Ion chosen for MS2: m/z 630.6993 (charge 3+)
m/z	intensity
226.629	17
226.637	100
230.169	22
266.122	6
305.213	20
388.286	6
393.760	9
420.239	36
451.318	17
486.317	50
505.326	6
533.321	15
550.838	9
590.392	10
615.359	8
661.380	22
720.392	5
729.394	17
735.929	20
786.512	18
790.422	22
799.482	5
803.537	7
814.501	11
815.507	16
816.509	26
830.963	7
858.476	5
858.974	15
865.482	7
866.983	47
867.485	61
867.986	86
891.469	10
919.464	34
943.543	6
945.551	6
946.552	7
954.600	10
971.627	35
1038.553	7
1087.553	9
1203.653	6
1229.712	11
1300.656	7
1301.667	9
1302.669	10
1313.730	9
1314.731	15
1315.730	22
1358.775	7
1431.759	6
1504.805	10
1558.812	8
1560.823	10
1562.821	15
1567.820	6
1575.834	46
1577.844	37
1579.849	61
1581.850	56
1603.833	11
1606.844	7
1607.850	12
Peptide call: (+304.21)-DLQEEPAPVRK(+304.21) (prob. 99%)
Mods: a TMTpro tag on the N-terminus and a TMTpro tag on K11; Elemental formula: C71[13C]14H142N18[15N]4O25; Calculated monoisotopic mass: 1889.0868 Da; Error: -5.6 ppm; Backbone bonds with an ion: 7 of 10; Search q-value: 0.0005; From protein: Leucine-rich PPR motif-containing protein, mitochondrial (Lrpprc, Q6PB66); Position in protein: 67-77; Organism: Mus musculus
Peaks accounted for:
305.213 → intact tag
393.760 → y4-NH3++
420.239 → b1
451.318 → y1
486.317 → y6++
505.326 → a2
533.321 → b2
550.838 → y7++
590.392 → y2-NH3
615.359 → y8++
661.380 → b3
720.392 → b10++
735.929 → y10++
786.512 → y4-NH3
790.422 → b4
803.537 → y4
891.469 → a5
919.464 → b5
945.551 → precursor++
954.600 → y6-NH3
971.627 → y6
1087.553 → b7
1229.712 → y8

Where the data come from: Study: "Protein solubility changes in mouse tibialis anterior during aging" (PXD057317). The biological material was derived from Mus musculus. Recorded for this sample: material: tibialis anterior muscle; fraction: 54. The protein sample was treated with trypsin for digestion. Fragmentation was carried out by HCD, with Orbitrap Exploris 480 as the instrument.